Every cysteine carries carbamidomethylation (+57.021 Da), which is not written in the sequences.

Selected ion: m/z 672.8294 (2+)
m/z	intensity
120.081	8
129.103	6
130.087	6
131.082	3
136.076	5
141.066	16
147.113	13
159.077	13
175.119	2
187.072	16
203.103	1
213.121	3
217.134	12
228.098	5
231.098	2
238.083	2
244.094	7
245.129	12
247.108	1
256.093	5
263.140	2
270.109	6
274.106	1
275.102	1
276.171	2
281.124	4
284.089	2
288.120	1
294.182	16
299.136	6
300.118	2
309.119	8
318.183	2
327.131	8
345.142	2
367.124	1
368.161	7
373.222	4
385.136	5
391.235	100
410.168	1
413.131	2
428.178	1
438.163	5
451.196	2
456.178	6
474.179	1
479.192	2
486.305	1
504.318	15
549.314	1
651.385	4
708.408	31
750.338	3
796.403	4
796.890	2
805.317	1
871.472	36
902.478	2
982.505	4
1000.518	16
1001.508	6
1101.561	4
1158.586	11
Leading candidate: ADGTEYGFLPFK, probability 0.99
Mods: none | Chemical formula: C64H89N13O19 | Monoisotopic mass: 1343.6398 Da | Mass error: +3.3 ppm | Bond coverage: 10 of 11 | Source protein: Leu/Ile/Val-binding protein homolog 4 (BruAb2_0024, Q57A58) | Location: 384-395 | Species: Brucella abortus | Observed mass: 1343.644 Da
Identified fragments:
120.081	8	immonium F
129.103	6	y1-H2O+
130.087	6	y1-NH3+
131.082	3	?
136.076	5	immonium Y
141.066	16	?
147.113	13	y1+
159.077	13	a2+
175.119	2	?
187.072	16	b2+
203.103	1	internal-TE-CO
213.121	3	?
217.134	12	internal-PF-CO
228.098	5	?
231.098	2	internal-TE
238.083	2	?
244.094	7	b3+
245.129	12	internal-PF
247.108	1	?
256.093	5	internal-DGT-H2O
263.140	2	?
270.109	6	internal-GTE-H2O
274.106	1	internal-DGT
275.102	1	?
276.171	2	y2-H2O+
281.124	4	?
284.089	2	?
288.120	1	internal-GTE
294.182	16	y2+
299.136	6	?
300.118	2	?
309.119	8	?
318.183	2	internal-GFL
327.131	8	b4-H2O+
345.142	2	b4+
367.124	1	?
368.161	7	internal-YGF
373.222	4	y3-H2O+
385.136	5	?
391.235	100	y3+
410.168	1	?
413.131	2	?
428.178	1	?
438.163	5	?
451.196	2	?
456.178	6	b5-H2O+
474.179	1	b5+
479.192	2	?
486.305	1	y4-H2O+
504.318	15	y4+
549.314	1	?
651.385	4	y5+
708.408	31	y6+
750.338	3	?
796.403	4	?
796.890	2	?
805.317	1	?
871.472	36	y7+
902.478	2	?
982.505	4	y8-H2O+
1000.518	16	y8+
1001.508	6	?
1101.561	4	y9+
1158.586	11	y10+

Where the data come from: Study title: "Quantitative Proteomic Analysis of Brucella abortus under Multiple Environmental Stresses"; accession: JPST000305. The sample material stems from Brucella abortus. Sample details: strain: 104-M; material: cells. The digest was prepared with trypsin. The instrument used was Q Exactive.